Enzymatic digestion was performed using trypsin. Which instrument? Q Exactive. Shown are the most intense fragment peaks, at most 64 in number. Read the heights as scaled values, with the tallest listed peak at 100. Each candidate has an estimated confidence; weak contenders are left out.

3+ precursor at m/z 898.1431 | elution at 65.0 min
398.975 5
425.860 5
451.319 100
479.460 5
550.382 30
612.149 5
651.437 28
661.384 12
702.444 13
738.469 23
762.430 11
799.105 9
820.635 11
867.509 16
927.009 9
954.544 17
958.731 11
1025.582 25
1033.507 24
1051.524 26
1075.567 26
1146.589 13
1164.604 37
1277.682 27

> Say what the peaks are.
- 451.319: y1
- 550.382: y2
- 651.437: y3
- 661.384: b3
- 738.469: y4
- 762.430: b4
- 867.509: y5
- 954.544: y6
- 1025.582: y7
- 1033.507: b7-18
- 1051.524: b7
- 1146.589: b8-18
- 1164.604: b8
- 1277.682: b9

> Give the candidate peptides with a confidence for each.
[TMTpro]-ENITSDSLLTASMASESTVK[TMTpro] - 99%

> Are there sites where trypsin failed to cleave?
It has none.

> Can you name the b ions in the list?
b3, b4, b7, b8 and b9.

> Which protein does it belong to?
WD repeat-containing protein 44 (WDR44, Q5JSH3), residues 279 to 298.